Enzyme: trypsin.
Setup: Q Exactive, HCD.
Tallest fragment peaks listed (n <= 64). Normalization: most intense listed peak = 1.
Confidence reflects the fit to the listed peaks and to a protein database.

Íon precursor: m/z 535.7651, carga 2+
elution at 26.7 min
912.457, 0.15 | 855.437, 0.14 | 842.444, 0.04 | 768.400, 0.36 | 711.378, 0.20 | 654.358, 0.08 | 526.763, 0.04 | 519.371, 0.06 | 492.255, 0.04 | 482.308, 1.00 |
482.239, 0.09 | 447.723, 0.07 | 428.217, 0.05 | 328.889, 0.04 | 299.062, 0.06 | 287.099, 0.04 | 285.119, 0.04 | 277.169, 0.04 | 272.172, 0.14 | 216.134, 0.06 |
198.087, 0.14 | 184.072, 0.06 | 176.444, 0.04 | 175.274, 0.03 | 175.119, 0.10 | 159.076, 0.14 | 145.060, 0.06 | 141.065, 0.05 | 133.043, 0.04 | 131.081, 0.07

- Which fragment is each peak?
  482.308 [y4] | 768.400 [y8] | 711.378 [y7] | 912.457 [y10] | 198.087 [b3-H2O] | 272.172 [y2] | 159.076 [b2] | 855.437 [y9] | 175.119 [y1] | 654.358 [y6] | 447.723 [y10-H2O²⁺] | 131.081 [a2] | 145.060 [internal SG] | 141.065 [b2-H2O] | 428.217 [y9²⁺] | 526.763 [p-H2O²⁺] | 287.099 [internal GGGD] | 285.119 [b4-H2O]

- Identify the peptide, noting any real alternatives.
  ASGSGGGDPLPR
Probability: 0.99